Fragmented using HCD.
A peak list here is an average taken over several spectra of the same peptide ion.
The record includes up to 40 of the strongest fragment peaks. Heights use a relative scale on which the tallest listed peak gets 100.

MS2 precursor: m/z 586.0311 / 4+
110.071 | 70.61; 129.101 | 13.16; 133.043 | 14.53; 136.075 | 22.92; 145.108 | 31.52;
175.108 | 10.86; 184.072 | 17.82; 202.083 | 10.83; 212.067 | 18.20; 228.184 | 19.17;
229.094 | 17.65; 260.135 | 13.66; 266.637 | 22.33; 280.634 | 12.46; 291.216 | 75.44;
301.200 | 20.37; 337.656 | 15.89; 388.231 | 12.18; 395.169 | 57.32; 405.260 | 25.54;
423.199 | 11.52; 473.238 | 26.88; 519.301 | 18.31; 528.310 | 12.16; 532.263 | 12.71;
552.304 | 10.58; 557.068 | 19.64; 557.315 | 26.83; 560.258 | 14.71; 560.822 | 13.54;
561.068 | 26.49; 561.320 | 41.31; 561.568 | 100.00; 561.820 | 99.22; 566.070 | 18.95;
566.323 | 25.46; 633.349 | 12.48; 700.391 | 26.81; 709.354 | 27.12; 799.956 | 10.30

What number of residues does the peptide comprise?
15 amino acid residues.

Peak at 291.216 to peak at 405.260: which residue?
gap=114.044; residue=asparagine (N); residue mass=114.043

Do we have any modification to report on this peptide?
Yes, the following: an iTRAQ 4-plex tag on the N-terminus, an iTRAQ 4-plex tag on K7, carbamidomethylation on C11 and an iTRAQ 4-plex tag on K15.

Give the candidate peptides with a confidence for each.
[+144.1021]-DYHNDIK[+144.1021]ENMC[+57.0215]NNNK[+144.1021]
ID confidence: almost certain
Next best: none close

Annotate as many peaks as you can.
291.22 = y1; 405.26 = y2; 519.30 = y3; 633.35 = y4; 260.14 = b1; 423.20 = b2; 560.26 = b3; 280.63 = b3 2+; 337.66 = b4 2+; 395.17 = b5 2+; 709.35 = b9 2+; 473.24 = b9 3+; 388.23 = y2-NH3; 532.26 = a3; 229.09 = internal NN; 110.07 = imm H; 133.04 = imm C(cam); 136.08 = imm Y; 145.11 = whole tag